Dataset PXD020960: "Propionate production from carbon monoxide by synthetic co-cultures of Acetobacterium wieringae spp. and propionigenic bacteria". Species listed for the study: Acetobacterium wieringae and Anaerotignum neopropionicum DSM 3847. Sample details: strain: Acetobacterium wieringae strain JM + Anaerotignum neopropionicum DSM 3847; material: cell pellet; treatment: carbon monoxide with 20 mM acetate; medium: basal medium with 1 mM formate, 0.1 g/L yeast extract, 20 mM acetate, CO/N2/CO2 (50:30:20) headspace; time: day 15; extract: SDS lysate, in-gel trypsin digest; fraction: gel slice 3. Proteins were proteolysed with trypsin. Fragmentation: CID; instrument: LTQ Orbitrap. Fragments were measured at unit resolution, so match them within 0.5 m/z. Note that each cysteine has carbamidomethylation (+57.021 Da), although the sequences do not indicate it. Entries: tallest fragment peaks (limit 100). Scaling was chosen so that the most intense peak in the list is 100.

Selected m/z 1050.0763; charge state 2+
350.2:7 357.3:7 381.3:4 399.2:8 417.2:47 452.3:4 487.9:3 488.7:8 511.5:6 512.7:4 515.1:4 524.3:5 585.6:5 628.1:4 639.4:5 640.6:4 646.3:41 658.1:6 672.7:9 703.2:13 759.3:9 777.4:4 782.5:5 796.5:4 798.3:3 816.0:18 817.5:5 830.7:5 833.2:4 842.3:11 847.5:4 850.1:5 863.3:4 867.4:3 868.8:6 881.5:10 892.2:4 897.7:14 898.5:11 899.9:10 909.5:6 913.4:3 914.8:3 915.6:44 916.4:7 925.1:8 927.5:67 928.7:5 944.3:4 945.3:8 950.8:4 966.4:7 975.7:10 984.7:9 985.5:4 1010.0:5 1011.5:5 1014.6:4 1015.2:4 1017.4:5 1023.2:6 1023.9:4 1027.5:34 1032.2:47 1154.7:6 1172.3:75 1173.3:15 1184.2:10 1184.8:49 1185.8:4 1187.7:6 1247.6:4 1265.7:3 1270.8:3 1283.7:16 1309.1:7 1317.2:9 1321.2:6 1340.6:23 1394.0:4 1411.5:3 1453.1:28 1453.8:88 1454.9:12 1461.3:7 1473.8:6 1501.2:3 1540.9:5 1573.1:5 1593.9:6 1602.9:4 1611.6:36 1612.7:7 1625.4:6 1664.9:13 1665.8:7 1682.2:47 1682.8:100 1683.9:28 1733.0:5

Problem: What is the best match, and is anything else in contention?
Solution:
1. VFQVNDLVEKPAIGTAPSTL (secure, 99%)

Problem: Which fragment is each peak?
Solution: 1682.8 (b16), 1453.8 (b13), 1172.3 (b10), 927.5 (y10), 1184.8 (y12), 417.2 (y4), 915.6 (b8), 646.3 (y7), 1611.6 (b15), 1027.5 (b9-17), 1683.9 (b16 13C), 1340.6 (b12), 816.0 (b7), 1283.7 (y13), 1173.3 (b10 13C), 1664.9 (b16-18), 703.2 (b6), 1454.9 (b13 13C), 881.5 (b17-18^2), 759.3 (y8), 984.7 (b19^2), 399.2 (y4-18), 1612.7 (b15 13C), 916.4 (b8 13C), 1593.9 (b15-18), 909.5 (y10-18), 1154.7 (b10-18), 928.7 (y10 13C), 1185.8 (y12 13C), 1265.7 (y13-18), 798.3 (b7-18)

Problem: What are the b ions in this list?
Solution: b6, b7, b8, b10, b12, b13, b15, b16 and b19.

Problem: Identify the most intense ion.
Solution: At m/z 1682.8 the ion is b16, which denotes the first 16 residues (VFQVNDLVEKPAIGTA), charge 1+.

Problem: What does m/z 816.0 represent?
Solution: m/z 816.0 represents b7, namely the first 7 residues (VFQVNDL), charge 1+.

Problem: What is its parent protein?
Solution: UTP--glucose-1-phosphate uridylyltransferase (galU, A0ABY6HHN3, Acetobacterium wieringae), residues 183 to 202.